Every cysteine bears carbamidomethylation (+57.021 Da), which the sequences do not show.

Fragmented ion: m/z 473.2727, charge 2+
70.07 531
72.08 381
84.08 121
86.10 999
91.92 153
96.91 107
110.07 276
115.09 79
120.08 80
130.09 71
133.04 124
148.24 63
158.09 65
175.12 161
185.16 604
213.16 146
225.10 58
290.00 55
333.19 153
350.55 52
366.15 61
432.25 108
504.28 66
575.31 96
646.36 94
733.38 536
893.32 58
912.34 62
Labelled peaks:
86.10 → imm. L/I
185.16 → a2
733.38 → y7
72.08 → imm. V
175.12 → y1
213.16 → b2
575.31 → y5
646.36 → y6
504.28 → y4
158.09 → y1-NH3
Sequence: IVSAAESLR
Posterior probability: 99%
Alternatives: n/a
Chemical formula: C40H72N12O14 | Intensity explained: 59% | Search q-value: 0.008 | Measured neutral mass: 944.531 Da | Residues whose order the peaks leave open: I1-V2, E6-L8

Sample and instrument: Proteins were digested with trypsin. The fragmentation method was HCD, and the measurements were made on Q Exactive.